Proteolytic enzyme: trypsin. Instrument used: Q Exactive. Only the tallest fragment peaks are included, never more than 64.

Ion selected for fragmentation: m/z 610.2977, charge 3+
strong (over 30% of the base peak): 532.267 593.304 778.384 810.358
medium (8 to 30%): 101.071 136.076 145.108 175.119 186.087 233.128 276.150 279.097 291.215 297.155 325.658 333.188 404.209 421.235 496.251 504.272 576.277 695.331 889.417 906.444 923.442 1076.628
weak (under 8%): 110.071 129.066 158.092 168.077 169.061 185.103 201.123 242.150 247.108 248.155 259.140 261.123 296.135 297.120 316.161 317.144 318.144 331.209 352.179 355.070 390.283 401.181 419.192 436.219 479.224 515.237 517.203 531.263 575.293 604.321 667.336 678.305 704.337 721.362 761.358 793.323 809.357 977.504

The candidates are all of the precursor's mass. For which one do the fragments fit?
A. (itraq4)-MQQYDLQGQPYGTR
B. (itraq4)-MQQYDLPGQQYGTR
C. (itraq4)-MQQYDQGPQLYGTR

Option: A; peptide: (itraq4)-MQQYDLQGQPYGTR.

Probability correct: 99%
Explained peaks:
immonium Q	101.071
immonium Y	136.076
whole tag	145.108
y1-NH3	158.092
y1	175.119
internal-QG	186.087
internal-PY-CO	233.128
internal-LQ	242.150
a1	248.155
y2-NH3	259.140
internal-PY	261.123
b1	276.150
internal-YD	279.097
y5++	297.155
y3-NH3	316.161
internal-PYG	318.144
y3	333.188
y6-H2O++	352.179
b2	404.209
internal-PYGT	419.192
y4-NH3	479.224
y4	496.251
a3	504.272
b3-NH3	515.237
b3	532.267
y5-H2O	575.293
y5-NH3	576.277
y5	593.304
a4	667.336
b4-NH3	678.305
b4	695.331
y6-NH3	704.337
y6	721.362
y7-NH3	761.358
y7	778.384
b5	810.358
y8-NH3	889.417
y8	906.444
b6	923.442